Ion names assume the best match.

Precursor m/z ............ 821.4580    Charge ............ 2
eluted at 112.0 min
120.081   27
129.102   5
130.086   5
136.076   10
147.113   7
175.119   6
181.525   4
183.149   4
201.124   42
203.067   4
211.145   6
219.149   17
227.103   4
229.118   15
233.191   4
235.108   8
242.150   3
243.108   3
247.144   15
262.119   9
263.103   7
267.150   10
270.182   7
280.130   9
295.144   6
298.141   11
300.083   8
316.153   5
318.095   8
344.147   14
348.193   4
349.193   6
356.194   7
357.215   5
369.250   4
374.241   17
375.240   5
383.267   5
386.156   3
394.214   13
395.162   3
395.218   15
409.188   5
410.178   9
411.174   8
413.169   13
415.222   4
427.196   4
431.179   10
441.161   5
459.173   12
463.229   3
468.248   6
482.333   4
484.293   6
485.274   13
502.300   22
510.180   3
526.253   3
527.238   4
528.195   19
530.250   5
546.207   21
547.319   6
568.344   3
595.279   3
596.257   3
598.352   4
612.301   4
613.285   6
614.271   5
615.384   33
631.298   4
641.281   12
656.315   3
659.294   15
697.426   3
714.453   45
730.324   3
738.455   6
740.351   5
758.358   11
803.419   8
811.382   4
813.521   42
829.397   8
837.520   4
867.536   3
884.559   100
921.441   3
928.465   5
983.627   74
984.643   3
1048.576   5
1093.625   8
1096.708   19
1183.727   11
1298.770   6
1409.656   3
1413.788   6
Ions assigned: 147.113: y1, 374.241: y3, 502.300: y4, 615.384: y5, 714.453: y6, 813.521: y7, 884.559: y8, 983.627: y9, 1096.708: y10, 1298.770: y12, 1413.788: y13, 229.118: b2, 344.147: b3, 459.173: b4, 546.207: b5, 659.294: b6, 758.358: b7, 829.397: b8, 928.465: b9, 129.102: y1-H2O, 130.086: y1-NH3, 357.215: y3-NH3, 484.293: y4-H2O, 485.274: y4-NH3, 598.352: y5-NH3, 697.426: y6-NH3, 867.536: y8-NH3, 441.161: b4-H2O, 528.195: b5-H2O, 641.281: b6-H2O, 740.351: b7-H2O, 811.382: b8-H2O, 201.124: a2, 316.153: a3, 431.179: a4, 631.298: a6, 203.067: internal DS, 242.150: internal IQ, 243.108: internal QN, 270.182: internal VAV, 300.083: internal DDS-H2O, 318.095: internal DDS, 356.194: internal IQN, 369.250: internal VAVV, 383.267: internal LVAV, 415.222: internal DSLV
Leading candidate: DLDDSLVAVVIQNLK
Posterior probability: 99%
Modified residues: none
Elemental formula: C72H124N18O25
Calculated mass: 1640.8985 Da
Precursor mass error: +1.8 ppm
Share of listed intensity explained: 65%
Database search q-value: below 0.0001
Source protein: Rhodanese domain-containing protein (KIW84_052980, A0A9D4WRC5)
Taxon: Pisum sativum

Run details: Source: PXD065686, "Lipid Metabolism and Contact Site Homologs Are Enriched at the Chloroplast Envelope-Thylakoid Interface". The sample analysed here came from Lathyrus oleraceus. Sample details: material: chloroplast membrane fraction; extract: sucrose gradient membrane fraction, in-gel tryptic digest. The proteins underwent trypsin digestion. Data acquired on Orbitrap Eclipse.